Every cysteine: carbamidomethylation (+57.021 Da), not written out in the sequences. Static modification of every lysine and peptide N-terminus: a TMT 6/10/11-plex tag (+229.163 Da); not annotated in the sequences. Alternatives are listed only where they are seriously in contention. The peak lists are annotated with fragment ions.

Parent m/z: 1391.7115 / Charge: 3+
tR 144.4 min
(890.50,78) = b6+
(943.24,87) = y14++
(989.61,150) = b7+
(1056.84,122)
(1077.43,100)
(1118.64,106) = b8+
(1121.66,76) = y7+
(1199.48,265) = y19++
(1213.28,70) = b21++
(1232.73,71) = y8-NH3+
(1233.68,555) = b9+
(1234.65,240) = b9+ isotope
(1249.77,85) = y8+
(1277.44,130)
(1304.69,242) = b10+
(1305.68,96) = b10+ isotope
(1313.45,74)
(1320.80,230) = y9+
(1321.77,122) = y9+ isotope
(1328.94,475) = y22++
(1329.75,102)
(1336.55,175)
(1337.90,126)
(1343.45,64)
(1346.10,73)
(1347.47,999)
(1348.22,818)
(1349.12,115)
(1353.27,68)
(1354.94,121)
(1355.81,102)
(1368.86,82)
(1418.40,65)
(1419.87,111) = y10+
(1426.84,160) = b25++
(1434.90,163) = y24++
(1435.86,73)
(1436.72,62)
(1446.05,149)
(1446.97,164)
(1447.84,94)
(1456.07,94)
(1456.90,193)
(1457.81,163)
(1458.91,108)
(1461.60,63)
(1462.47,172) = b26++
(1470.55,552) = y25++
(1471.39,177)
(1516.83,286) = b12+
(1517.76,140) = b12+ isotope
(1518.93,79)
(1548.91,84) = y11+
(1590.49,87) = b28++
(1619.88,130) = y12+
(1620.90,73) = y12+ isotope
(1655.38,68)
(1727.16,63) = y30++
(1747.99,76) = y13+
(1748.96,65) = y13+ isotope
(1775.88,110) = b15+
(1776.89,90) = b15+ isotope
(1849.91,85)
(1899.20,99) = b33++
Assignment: NFTQGLVEDAPDGSDASQLLHQAEVAQQEFLEVK at M+1 (confidence 75%); alternatively NFTQGLVEDAPDGSDASQLLHQ[+0.9840]AEVAQQEFLEVK (confidence 10%)
Deamidation and a 13C precursor both add about 1 Da.
Measured neutral mass: 4172.113 Da (M+1 peak)

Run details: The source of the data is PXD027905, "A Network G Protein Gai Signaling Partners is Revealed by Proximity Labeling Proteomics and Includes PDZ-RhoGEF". Taxon: Homo sapiens. Digestion: trypsin. Acquisition details: instrument Orbitrap Fusion, fragmentation CID. Fragment m/z values are accurate only to about 0.5.